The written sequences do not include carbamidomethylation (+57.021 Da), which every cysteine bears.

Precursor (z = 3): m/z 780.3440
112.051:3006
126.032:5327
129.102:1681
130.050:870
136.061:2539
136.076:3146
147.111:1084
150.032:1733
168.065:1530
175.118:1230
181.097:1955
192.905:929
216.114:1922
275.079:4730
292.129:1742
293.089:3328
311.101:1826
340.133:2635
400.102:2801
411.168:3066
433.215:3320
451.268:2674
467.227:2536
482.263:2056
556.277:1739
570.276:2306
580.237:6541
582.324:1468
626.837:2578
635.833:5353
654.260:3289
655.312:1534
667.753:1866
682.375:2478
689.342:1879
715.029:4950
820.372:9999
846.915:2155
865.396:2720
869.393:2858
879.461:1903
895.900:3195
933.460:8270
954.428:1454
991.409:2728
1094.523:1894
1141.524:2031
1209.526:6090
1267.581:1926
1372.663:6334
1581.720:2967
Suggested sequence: KGPVS(ph)PPGS(ph)PNEVISYHGSNR - very likely
PTMs: phosphorylation on S5 and phosphorylation on S9 | Precursor error: -1.8 ppm | Explained intensity: 38% | Bond coverage: 8 of 20 | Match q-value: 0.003 | Protein match: [histone H3]-lysine(4) N-trimethyltransferase (A0A913Y4V0) | Protein positions: 598-618 | Residues the ladder does not order: K1-S5, P6-S9, P10-E12, S15-Y16, G18-N20
Assignments: 136.08 = imm. Y, 175.12 = y1, 433.22 = y4, 451.27 = b5-H3PO4, 467.23 = y8++, 570.28 = y5, 654.26 = b12++, 820.37 = y7, 846.92 = y16-H3PO4++, 869.39 = b9-H3PO4, 895.90 = y16++, 933.46 = y8, 1209.53 = b12-H3PO4, 1372.66 = y12

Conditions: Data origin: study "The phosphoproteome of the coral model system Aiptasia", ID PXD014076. Sample source (organism): Exaiptasia diaphana. Proteolytic enzyme: trypsin. Processing: isotope clusters collapsed and converted to charge 1; other peaks left as measured.